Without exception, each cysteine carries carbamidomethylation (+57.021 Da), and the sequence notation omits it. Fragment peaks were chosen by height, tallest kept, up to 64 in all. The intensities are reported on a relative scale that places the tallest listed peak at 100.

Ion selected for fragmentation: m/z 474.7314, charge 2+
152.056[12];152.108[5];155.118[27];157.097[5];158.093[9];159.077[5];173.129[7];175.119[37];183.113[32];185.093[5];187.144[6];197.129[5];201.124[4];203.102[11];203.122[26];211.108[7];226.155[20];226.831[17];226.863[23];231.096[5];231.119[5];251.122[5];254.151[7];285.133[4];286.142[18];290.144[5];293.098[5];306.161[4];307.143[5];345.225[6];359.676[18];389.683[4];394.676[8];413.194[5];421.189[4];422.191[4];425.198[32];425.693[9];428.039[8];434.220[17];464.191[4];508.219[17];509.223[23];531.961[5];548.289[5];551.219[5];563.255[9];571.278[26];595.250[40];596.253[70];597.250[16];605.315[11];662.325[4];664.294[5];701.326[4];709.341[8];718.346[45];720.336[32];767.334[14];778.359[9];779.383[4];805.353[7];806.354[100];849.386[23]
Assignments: 718.346 y5, 175.119 y1, 425.198 y6++, 203.122 a2, 571.278 y4, 849.386 y6, 359.676 y5++, 286.142 y4++, 434.220 y3, 158.093 y1-NH3, 413.194 internal FHQ, 231.119 b2, 701.326 y5-NH3, 306.161 y2
Peptide: VMFHQMR
Estimated confidence: confident
Chemical formula: C41H65N13O9S2 | Error: +1.4 ppm | Share of listed intensity explained: 29% | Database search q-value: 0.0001 | From protein: Quinoprotein glucose dehydrogenase (gcd, P15877) | Position in protein: 561-567 | Protein's organism: Escherichia coli | Neutral mass: 947.448 Da | Residues whose order the peaks leave open: none

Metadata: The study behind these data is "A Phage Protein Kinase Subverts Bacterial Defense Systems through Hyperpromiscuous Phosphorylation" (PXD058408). The material is from Escherichia coli. Experimental condition: material: cells. The enzyme used for digestion was trypsin. The fragmentation method was HCD.